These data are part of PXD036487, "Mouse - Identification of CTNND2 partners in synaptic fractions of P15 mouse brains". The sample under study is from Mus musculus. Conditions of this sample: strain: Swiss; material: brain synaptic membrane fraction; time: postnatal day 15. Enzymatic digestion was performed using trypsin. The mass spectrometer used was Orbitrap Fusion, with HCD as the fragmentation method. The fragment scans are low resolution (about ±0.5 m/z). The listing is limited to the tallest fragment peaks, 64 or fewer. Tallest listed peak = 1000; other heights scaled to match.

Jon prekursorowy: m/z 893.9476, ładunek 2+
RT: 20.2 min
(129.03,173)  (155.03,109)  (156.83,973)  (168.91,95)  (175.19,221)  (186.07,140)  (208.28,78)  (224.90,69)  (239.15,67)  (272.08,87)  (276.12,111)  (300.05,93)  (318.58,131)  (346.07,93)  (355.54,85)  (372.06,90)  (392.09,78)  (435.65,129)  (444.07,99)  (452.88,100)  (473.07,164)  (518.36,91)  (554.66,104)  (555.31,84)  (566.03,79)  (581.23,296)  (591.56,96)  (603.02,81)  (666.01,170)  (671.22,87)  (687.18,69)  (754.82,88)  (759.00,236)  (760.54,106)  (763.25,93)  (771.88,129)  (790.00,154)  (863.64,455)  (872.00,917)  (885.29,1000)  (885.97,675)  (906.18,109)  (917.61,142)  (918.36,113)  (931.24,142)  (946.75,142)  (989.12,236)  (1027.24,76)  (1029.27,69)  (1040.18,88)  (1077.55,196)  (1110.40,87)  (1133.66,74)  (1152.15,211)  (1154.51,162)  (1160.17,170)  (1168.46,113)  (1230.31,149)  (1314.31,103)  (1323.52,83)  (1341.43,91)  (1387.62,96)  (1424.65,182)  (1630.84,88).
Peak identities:
- 175.19: y1
- 276.12: y2
- 917.61: y9
- 759.00: y16++
- 1630.84: y17
- 372.06: b3
- 473.07: b4
- 671.22: b6
- 1323.52: b14
- 1424.65: b15
- 129.03: a1
- 885.29: p-H2O++
Best match: RNTTPTGAAPPAGMTSTR (confident)
Error: +0.8 ppm | Cleavages seen: 10 of 17 | Organism: Mus musculus | Precursor neutral mass: 1785.881 Da